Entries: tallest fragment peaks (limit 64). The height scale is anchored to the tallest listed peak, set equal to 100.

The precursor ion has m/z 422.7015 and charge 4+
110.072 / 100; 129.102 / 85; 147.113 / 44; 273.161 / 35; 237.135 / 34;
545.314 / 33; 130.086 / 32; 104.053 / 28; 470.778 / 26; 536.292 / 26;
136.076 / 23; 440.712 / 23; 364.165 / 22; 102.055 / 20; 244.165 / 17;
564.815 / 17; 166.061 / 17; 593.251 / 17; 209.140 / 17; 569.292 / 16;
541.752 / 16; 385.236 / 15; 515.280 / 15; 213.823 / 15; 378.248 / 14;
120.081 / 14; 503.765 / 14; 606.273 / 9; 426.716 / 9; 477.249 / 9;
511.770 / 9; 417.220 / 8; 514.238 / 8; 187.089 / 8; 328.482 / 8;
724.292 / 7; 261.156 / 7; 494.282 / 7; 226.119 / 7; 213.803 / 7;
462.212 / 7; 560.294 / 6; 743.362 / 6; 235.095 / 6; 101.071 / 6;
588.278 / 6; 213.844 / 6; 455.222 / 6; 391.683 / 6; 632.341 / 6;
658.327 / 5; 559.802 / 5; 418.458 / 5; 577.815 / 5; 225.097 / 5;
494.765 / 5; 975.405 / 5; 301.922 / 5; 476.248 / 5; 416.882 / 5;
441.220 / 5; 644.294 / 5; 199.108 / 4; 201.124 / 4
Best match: VHSQGPHHVCELCNK [99%]
Modifications: none
Theoretical neutral mass: 1686.7719 Da
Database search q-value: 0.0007
Precursor neutral mass: 1686.777 Da
Order not fixed by the main ion series: V1-H2, S3-H7, V9-C10
Explained peaks:
Imm-H	110.072
y1-18	129.102
y1	147.113
b2	237.135
y1-17	130.086
b8(2+)	440.712
y3	364.165
Imm-E	102.055
a2	209.140
b10(2+)	541.752
b11(2+)	606.273
y4	477.249
y2	261.156
b7	743.362
Imm-Q	101.071

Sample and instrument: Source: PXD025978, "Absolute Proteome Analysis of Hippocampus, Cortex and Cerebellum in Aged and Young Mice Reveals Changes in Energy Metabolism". Species sampled: Mus musculus. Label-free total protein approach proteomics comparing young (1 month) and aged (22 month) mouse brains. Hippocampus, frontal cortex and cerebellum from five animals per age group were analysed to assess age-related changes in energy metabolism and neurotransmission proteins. Experimental condition: strain: C57BL/10J; extract: SDS lysate, MED FASP LysC and trypsin digest. Proteins were digested with trypsin. Run on Q Exactive HF, fragmented with HCD.